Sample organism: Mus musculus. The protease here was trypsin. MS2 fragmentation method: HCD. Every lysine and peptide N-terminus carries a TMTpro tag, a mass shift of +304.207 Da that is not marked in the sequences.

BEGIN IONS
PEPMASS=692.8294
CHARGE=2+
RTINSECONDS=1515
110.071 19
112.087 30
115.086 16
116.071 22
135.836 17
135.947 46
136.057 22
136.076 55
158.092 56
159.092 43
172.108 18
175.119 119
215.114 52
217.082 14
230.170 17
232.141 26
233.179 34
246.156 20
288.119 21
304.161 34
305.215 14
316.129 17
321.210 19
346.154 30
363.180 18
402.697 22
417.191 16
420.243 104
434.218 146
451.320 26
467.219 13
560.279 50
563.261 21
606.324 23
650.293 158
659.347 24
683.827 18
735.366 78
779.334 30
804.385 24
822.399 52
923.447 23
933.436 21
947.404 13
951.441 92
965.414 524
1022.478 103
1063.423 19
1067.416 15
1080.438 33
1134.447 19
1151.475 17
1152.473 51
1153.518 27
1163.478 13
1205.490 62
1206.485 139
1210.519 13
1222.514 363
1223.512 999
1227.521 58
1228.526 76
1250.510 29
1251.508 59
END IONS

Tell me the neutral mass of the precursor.
Multiplying (m/z − 1.00728) by 2 gives a neutral mass of 1383.644 Da.

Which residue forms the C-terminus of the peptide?
R (arginine).

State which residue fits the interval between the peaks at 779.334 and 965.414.
A difference of 186.080 is observed; it matches tryptophan (W), residue mass 186.079.

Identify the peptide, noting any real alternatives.
DWESEAMGR 0.99

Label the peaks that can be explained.
175.119 (y1), 232.141 (y2), 363.180 (y3), 434.218 (y4), 563.261 (y5), 650.293 (y6), 779.334 (y7), 965.414 (y8), 420.243 (b1), 606.324 (b2), 735.366 (b3), 822.399 (b4), 951.441 (b5), 1022.478 (b6), 1153.518 (b7), 158.092 (y1-NH3), 215.114 (y2-NH3), 346.154 (y3-NH3), 417.191 (y4-NH3), 947.404 (y8-H2O), 804.385 (b4-H2O), 933.436 (b5-H2O), 923.447 (a5), 683.827 (precursor-H2O²⁺), 217.082 (internal ES), 288.119 (internal SEA), 316.129 (internal WE), 112.087 (imm. R-NH3), 159.092 (imm. W), 305.215 (tag ion)

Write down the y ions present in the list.
y1, y2, y3, y4, y5, y6, y7 and y8.

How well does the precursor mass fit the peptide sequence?
Theoretical m/z = 692.8280, thus error = +2.1 ppm.

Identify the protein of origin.
Cordon-bleu protein-like 1 (Cobll1, Q3UMF0), residues 830 to 838.